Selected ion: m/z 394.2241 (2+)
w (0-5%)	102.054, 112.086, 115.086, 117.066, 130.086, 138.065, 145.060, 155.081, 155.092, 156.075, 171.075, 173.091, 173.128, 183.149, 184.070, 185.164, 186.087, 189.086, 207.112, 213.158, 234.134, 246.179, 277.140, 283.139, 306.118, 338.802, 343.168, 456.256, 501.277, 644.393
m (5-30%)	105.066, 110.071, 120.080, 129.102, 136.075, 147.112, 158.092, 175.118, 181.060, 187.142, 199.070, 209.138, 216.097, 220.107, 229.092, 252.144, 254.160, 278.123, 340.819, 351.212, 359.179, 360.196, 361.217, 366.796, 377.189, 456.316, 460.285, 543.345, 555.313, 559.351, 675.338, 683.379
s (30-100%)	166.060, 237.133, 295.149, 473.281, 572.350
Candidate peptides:
* SQVLNAR [strong]
Modifications: none | Monoisotopic mass: 786.4348 Da | Precursor error: -1.5 ppm | Explained intensity: 26% | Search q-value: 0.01 | From protein: Spermidine/putrescine transport system permease protein PotB (VC_1427, Q9KS34) | Residues: 243-249 | Observed mass: 786.434 Da | Order taken from the database: S1-Q2, N5-A6
Peak identities: 175.118: y1; 360.196: y3; 473.281: y4; 572.350: y5; 216.097: b2; 158.092: y1-17; 343.168: y3-17; 456.256: y4-17; 683.379: y6-17; 199.070: b2-17; 112.086: immonium R-17

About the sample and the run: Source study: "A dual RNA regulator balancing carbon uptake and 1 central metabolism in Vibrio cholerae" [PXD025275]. The analysed material came from Vibrio cholerae O1 biovar El Tor str. N16961. The sample: material: cell lysate immunoprecipitate; genotype: wild type with empty vector control; treatment: anti-FLAG pull-down; medium: LB; time: mid-log phase. Proteins were digested with trypsin. Instrument = Q Exactive Plus; fragmentation = HCD.